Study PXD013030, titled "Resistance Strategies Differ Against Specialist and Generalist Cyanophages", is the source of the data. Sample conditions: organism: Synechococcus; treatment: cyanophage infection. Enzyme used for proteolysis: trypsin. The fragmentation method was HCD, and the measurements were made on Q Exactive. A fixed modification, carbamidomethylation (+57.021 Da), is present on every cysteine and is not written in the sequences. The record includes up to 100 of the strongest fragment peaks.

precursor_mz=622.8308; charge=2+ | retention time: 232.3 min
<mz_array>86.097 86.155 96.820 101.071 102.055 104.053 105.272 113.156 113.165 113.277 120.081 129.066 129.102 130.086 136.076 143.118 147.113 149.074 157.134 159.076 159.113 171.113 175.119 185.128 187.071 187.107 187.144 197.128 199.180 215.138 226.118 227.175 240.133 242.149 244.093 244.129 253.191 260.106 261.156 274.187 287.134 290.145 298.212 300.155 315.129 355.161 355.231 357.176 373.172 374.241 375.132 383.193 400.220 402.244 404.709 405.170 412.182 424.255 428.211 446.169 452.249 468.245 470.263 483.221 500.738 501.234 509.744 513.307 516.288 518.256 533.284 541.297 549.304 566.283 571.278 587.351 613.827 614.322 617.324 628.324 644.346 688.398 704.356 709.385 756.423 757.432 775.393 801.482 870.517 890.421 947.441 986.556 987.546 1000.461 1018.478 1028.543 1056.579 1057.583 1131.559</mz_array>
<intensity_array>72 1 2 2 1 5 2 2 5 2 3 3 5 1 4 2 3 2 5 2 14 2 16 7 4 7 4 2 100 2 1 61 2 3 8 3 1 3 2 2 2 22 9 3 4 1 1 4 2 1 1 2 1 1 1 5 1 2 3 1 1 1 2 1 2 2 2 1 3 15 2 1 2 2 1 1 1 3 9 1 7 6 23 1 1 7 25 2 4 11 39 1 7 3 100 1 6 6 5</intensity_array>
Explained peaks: Imm-L/I at 86.10 | AG-CO internal at 101.07 | AG internal at 129.07 | LA-CO internal at 157.13 | AS internal at 159.08 | SV-CO internal at 159.11 | y1 at 175.12 | LA internal at 185.13 | DA internal at 187.07 | SV internal at 187.11 | a2 at 199.18 | b2 at 227.18 | LAG internal at 242.15 | AGD internal at 244.09 | y2 at 290.15 | b3 at 298.21 | AGDA internal at 315.13 | b4 at 355.23 | LAGD internal at 357.18 | DASV internal at 373.17 | y3 at 405.17 | b5-H2O at 452.25 | b5 at 470.26 | y10-H2O^2+ at 500.74 | y4-NH3 at 501.23 | y10^2+ at 509.74 | y4 at 518.26 | b6 at 541.30 | y11^2+ at 566.28 | precursor-H2O^2+ at 613.83 | y5 at 617.32 | b7 at 628.32 | y6 at 704.36 | b8-H2O at 709.39 | y7 at 775.39 | y8 at 890.42 | y9 at 947.44 | y10-H2O at 1000.46 | y10 at 1018.48 | y11 at 1131.56
Proposed peptide: LLAGDASVLDDR
Assignment confidence: 99%
Other possibilities: none
Theoretical neutral mass: 1243.6408 Da | Precursor mass error: +5.0 ppm | Bonds covered: 11 of 11